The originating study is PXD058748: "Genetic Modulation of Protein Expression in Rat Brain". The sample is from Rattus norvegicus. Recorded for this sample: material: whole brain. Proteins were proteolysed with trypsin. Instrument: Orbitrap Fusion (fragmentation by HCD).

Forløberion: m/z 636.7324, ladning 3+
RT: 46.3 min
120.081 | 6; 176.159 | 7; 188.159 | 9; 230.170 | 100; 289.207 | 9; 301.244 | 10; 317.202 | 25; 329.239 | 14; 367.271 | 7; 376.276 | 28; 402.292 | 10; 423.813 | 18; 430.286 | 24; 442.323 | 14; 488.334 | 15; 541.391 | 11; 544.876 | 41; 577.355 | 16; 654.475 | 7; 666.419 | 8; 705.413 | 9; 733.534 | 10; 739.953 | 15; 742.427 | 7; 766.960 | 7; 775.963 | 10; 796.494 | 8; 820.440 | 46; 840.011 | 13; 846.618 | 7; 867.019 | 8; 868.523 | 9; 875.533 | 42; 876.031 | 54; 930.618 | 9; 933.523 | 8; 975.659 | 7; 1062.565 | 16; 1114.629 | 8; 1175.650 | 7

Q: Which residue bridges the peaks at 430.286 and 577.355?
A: Observed 147.069, residue mass 147.068, matched to phenylalanine (F).

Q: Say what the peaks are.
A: y1 +K[TMT6plex] (376.276) | y2 +K[TMT6plex] (733.534) | y2^2 (367.271) | y3 +L (846.618) | y3^2 (423.813) | y4 +E (975.659) | y4^2 (488.334) | y5^2 +L (544.876) | y7^2 +QD (666.419) | y8^2 +F (739.953) | y9^2 +L (796.494) | b1 +[TMT6plex]-S (317.202) | b2 +L (430.286) | b3 +F (577.355) | b4 +Q (705.413) | b5 +D (820.440) | b6 +L (933.523) | b7 +E (1062.565) | b8 +L (1175.650) | b9^2 +K[TMT6plex] (766.960) | a1 (289.207) | a2 (402.292) | immonium F (120.081) | tag ion (230.170)

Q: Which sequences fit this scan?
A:
1. [TMT6plex]-SLFQDLELK[TMT6plex]K[TMT6plex] [99%]

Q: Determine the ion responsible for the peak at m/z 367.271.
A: m/z 367.271 is labelled y2^2, which refers to the last 2 residues (KK), charge 2+.

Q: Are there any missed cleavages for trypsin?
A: 1, after K9.

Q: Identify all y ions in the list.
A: y1, y2, y3, y4, y5, y7, y8 and y9.

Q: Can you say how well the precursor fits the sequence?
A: The mass error is +2.8 ppm, as the calculated m/z is 636.7306.